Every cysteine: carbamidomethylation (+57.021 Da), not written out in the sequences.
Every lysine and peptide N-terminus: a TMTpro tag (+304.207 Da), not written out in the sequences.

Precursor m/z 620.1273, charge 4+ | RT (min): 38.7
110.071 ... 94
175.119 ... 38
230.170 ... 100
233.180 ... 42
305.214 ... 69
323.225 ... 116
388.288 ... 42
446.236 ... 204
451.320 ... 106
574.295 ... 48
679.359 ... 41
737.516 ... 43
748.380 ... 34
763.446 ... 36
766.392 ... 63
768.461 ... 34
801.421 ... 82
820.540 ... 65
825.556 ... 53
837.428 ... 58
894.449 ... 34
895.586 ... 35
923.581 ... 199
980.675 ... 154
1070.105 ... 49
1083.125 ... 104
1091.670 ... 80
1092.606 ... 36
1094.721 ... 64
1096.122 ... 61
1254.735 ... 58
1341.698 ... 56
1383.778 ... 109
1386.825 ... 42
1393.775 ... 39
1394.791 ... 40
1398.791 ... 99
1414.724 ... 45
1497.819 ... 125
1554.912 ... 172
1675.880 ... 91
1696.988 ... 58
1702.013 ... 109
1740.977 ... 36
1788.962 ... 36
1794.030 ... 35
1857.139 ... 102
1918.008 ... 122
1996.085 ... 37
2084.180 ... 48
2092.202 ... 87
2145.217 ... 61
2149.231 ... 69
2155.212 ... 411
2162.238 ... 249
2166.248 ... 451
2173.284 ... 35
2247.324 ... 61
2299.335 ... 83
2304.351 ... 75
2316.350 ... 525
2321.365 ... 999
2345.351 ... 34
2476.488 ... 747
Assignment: KGEPAYENPKK
Confidence: 0.99
Mods: only the fixed ones
Calculated mass: 2476.4796 Da
Share of listed intensity explained: 17%
Bond coverage: 7 of 10
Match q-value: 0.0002
Species: Rattus norvegicus
Measured neutral mass: 2476.480 Da
Order taken from the database: G2-E3, P4-A5, P9-K10
Annotated peaks:
- b3, 923.58
- y8, 1554.91
- y3, 980.68
- b8, 1497.82
- b7, 1383.78
- y1, 451.32
- b5, 1091.67
- tag ion, 305.21
- y4, 1094.72
- b6, 1254.74
- b1, 737.52
- y6, 1386.83
- y10, 1740.98
- a3, 895.59

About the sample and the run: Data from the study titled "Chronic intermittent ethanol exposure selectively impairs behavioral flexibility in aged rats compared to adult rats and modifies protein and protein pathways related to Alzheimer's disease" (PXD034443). Sampled organism(s): Rattus norvegicus. The sample: material: hippocampus; time: young adult (8 weeks old at start); tmt mix: ethanol gavage and water gavage rats; fraction: 11. Digested with trypsin. Tandem mass spectra were obtained on Q Exactive HF.